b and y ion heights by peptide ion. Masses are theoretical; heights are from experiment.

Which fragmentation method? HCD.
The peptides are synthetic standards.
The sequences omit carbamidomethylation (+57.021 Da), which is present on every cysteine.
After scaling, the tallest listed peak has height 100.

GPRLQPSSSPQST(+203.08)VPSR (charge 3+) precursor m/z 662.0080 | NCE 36
359.204 (100)(y3)  552.325 (83)(b5)  910.474 (76)(b9)
175.119 (41)(y1)  311.183 (34)(b3)  458.272 (28)(y4)
424.267 (23)(b4)  736.410 (20)(b7)  823.442 (18)(b8)
1135.585 (14)(b11)  368.709 (9)(b7(2+))  568.296 (8)(b11(2+))
325.193 (6)(b6(2+))  155.081 (5)(b2)  611.812 (5)(b12(2+))

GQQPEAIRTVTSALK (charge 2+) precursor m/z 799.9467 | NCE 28
1285.747 (100)(y12)  643.377 (84)(y12(2+))  147.113 (51)(y1)
707.407 (40)(y13(2+))  260.197 (37)(y2)  1339.696 (37)(b13)
1452.781 (33)(b14)  186.087 (30)(b2)  314.146 (30)(b3)
670.352 (22)(b13(2+))  519.314 (15)(y5)  1080.580 (14)(b10)
875.531 (13)(y8)  1181.627 (12)(b11)  331.234 (11)(y3)
418.266 (11)(y4)  1059.652 (6)(y10)  726.894 (5)(b14(2+))
988.615 (5)(y9)  1413.806 (5)(y13)  1188.695 (3)(y11)

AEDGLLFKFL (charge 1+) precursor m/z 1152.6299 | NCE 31
1021.535 (100)(b9)  486.219 (95)(b5)  599.304 (84)(b6)
407.265 (78)(y3)  554.334 (47)(y4)  373.135 (40)(b4)
746.372 (40)(b7)  874.467 (27)(b8)  667.418 (23)(y5)
279.170 (19)(y2)

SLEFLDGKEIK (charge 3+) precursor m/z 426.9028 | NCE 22
539.793 (100)(y9(2+))  201.123 (23)(b2)  475.271 (23)(y8(2+))
689.383 (10)(y6)  260.197 (9)(y2)  596.335 (9)(y10(2+))
287.682 (8)(y5(2+))  802.467 (8)(y7)  401.737 (6)(y7(2+))
574.356 (5)(y5)  147.113 (4)(y1)  330.166 (3)(b3)
345.195 (2)(y6(2+))  389.239 (1)(y3)

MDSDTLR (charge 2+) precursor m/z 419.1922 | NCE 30
706.337 (100)(y6)  591.310 (82)(y5)  389.251 (30)(y3)
175.119 (22)(y1)  247.075 (17)(b2)  504.278 (15)(y4)
288.203 (3)(y2)

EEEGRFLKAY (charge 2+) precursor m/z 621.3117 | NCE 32
530.775 (100)(b9(2+))  182.081 (61)(y1)  989.505 (60)(b8)
861.410 (57)(b7)  253.118 (43)(y2)  983.531 (30)(y8)
381.213 (24)(y3)  854.488 (19)(y7)  259.092 (18)(b2)
748.326 (18)(b6)  601.258 (13)(b5)  556.790 (9)(y9(2+))
492.269 (8)(y8(2+))  1060.542 (6)(b9)  1112.573 (5)(y9)
427.748 (4)(y7(2+))  495.256 (4)(b8(2+))  374.667 (2)(b6(2+))
388.135 (2)(b3)  494.297 (2)(y4)  641.366 (2)(y5)

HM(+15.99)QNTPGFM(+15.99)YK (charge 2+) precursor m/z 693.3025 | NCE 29
661.301 (100)(y5)  758.354 (19)(y6)  285.102 (14)(b2)
628.251 (10)(b5)  1101.503 (9)(y9)  310.176 (8)(y2)
147.113 (5)(y1)  973.445 (5)(y8)  457.212 (4)(y3)
782.325 (4)(b7)  859.402 (4)(y7)  929.393 (4)(b8)
1076.429 (4)(b9)  1248.539 (4)(y10)  331.154 (2)(y5(2+))
413.160 (2)(b3)  527.203 (2)(b4)  624.773 (2)(y10(2+))
1239.492 (2)(b10)  465.200 (1)(b8(2+))  538.718 (1)(b9(2+))
604.280 (1)(y4)

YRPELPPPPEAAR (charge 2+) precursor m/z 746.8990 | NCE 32
1173.626 (100)(y11)  834.447 (80)(y8)  320.172 (61)(b2)
546.267 (34)(b4)  659.351 (34)(b5)  175.119 (28)(y1)
947.531 (27)(y9)  317.193 (26)(y3)  1176.605 (18)(b10)
378.706 (17)(b6(2+))  417.727 (17)(y8(2+))  737.394 (17)(y7)
427.232 (11)(b7(2+))  756.404 (9)(b6)  1318.679 (8)(b12)
475.758 (6)(b8(2+))  640.341 (6)(y6)  853.457 (6)(b7)
587.317 (5)(y11(2+))  624.325 (5)(b11(2+))  588.806 (4)(b10(2+))
665.367 (4)(y12(2+))  1247.642 (4)(b11)  320.674 (3)(y6(2+))
369.201 (3)(y7(2+))  246.156 (2)(y2)  950.509 (2)(b8)
1076.573 (2)(y10)  543.289 (1)(y5)

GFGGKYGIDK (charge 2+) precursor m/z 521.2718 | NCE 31
262.140 (100)(y2)  895.431 (90)(b9)  147.113 (83)(y1)
780.404 (56)(b8)  667.320 (47)(b7)  432.245 (31)(y4)
610.298 (17)(b6)  595.309 (16)(y5)  375.224 (10)(y3)
448.219 (7)(b9(2+))  205.097 (6)(b2)  447.235 (6)(b5)

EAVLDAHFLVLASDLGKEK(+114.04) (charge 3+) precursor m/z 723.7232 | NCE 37
575.315 (100)(y4)  201.087 (53)(b2)  1095.583 (53)(b10)
996.515 (50)(b9)  688.399 (48)(y5)  518.293 (43)(y3)
890.458 (42)(y7)  883.431 (36)(b8)  261.156 (34)(y1)
961.495 (34)(y8)  736.362 (25)(b7)  803.426 (23)(y6)
390.198 (19)(y2)  300.155 (18)(b3)  1074.579 (12)(y9)
1173.647 (8)(y10)  1286.731 (6)(y11)  1433.800 (6)(y12)
131.081 (5)(y1(2+))  413.239 (5)(b4)  528.266 (5)(b5)

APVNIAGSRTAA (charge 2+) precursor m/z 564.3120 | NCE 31
633.331 (100)(y7)  860.458 (75)(y9)  562.294 (40)(y6)
959.527 (33)(y10)  169.097 (30)(b2)  746.416 (30)(y8)
382.208 (20)(b4)  528.793 (20)(y11(2+))  495.293 (14)(b5)
268.166 (10)(b3)  505.273 (4)(y5)  519.788 (4)(b11(2+))
484.270 (3)(b10(2+))  566.330 (3)(b6)  1056.580 (3)(y11)
418.241 (1)(y4)

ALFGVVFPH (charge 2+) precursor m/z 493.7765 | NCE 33
253.130 (100)(y2)  156.077 (33)(y1)  185.128 (24)(b2)
400.198 (14)(y3)  499.266 (10)(y4)  655.356 (9)(y6)
389.218 (3)(b4)  598.335 (3)(y5)  802.425 (3)(y7)
332.197 (1)(b3)